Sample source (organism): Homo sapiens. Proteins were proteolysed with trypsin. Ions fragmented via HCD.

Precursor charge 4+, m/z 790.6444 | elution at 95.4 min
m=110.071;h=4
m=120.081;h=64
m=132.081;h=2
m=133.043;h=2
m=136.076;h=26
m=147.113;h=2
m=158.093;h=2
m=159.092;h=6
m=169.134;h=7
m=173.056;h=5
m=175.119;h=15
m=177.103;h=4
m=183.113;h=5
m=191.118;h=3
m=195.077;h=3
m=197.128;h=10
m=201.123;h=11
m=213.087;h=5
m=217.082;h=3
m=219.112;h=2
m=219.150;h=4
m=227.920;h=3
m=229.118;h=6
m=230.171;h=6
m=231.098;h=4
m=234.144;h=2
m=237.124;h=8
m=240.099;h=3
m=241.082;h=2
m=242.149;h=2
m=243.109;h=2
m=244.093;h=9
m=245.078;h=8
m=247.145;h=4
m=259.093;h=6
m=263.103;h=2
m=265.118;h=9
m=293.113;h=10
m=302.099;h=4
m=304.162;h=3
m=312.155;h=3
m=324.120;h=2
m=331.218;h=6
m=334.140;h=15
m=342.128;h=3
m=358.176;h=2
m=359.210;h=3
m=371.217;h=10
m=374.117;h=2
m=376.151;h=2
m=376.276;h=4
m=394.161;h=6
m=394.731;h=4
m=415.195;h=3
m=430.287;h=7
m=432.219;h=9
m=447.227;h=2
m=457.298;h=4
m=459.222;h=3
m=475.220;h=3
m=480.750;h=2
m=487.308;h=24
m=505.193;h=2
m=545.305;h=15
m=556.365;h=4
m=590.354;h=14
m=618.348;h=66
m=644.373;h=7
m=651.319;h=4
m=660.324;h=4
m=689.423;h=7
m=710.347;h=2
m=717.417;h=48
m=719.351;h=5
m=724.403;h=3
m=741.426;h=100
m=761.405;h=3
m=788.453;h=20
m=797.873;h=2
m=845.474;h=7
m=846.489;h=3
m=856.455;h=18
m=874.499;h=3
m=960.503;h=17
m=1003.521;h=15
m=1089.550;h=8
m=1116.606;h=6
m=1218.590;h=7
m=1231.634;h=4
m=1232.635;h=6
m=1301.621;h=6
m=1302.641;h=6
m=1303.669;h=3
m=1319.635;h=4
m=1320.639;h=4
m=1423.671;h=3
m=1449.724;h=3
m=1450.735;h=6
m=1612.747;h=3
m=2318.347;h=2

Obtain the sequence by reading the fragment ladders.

With m/z 790.6444 and charge 4+, the precursor has a neutral mass of 3158.548 Da.

y series, read from the C-terminus, starting from water plus a proton (19.018):
y1 175.119: +156.101 = R
y2 304.162: +129.043 = E
y3 432.219: +128.057 = Q
y4 545.305: +113.086 = L/I
y5 644.373: +99.068 = V
y6 741.426: +97.053 = P
y7 856.455: +115.029 = D
y8 1003.521: +147.066 = F
y9 1116.606: +113.085 = L/I
y10 1231.634: +115.028 = D
Delta mass, final y ion to intact peptide (MH+): 1927.92 = a gap that this step does not resolve

The b ions, taken from the N-terminus, build up from a proton (1.007):
b1 331.218: +330.211 = T with the terminal +229.16
b2 430.287: +99.069 = V
b3 487.308: +57.021 = G
b4 618.348: +131.040 = M
b5 717.417: +99.069 = V
b6 788.453: +71.036 = A
b7 845.474: +57.021 = G
b8 960.503: +115.029 = D
b9 1089.550: +129.047 = E
b10 1218.590: +129.040 = E
b11 1319.635: +101.045 = T

Across the two ladders, b 1319.635 to the complement of y 1231.634: 609.29 = a gap that this step does not resolve

Result: (tmt)-TVGMVAGDEET[609.29 Da]DLFDPVLQER, incomplete where a mass is shown. Mass does not tell L from I, so L stands for either.

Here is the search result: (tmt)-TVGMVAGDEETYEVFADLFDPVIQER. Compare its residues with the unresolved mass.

YEVFA weighs 609.280, for the gap of 609.29.
Peptide mass: 3158.532 Da (calculated).

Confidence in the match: very likely
Explained peaks:
175.119: y1
304.162: y2
432.219: y3
545.305: y4
644.373: y5
741.426: y6
371.217: y6++
856.455: y7
1003.521: y8
1116.606: y9
1231.634: y10
331.218: b1
430.287: b2
487.308: b3
618.348: b4
717.417: b5
788.453: b6
845.474: b7
960.503: b8
1089.550: b9
1218.590: b10
1319.635: b11
158.093: y1-NH3
415.195: y3-NH3
724.403: y6-NH3
1301.621: b11-H2O
590.354: a4
689.423: a5
169.134: internal PV-CO
173.056: internal GD
191.118: internal FA-CO
197.128: internal PV
201.123: internal EV-CO
213.087: internal DP
217.082: internal DE-CO
219.112: internal FA
219.150: internal VF-CO
229.118: internal EV
231.098: internal ET
237.124: internal TY-CO
241.082: internal EE-H2O
242.149: internal IQ
244.093: internal AGD
245.078: internal DE
247.145: internal VF
259.093: internal EE
263.103: internal FD
265.118: internal TY
293.113: internal YE
302.099: internal GDE
312.155: internal DPV
334.140: internal FAD
374.117: internal DEE
376.151: internal ETY-H2O
394.161: internal ETY
447.227: internal EVFA
459.222: internal FDPV
120.081: F immonium
136.076: Y immonium
230.171: whole tag
1232.635: y10 13C
1320.639: b11 13C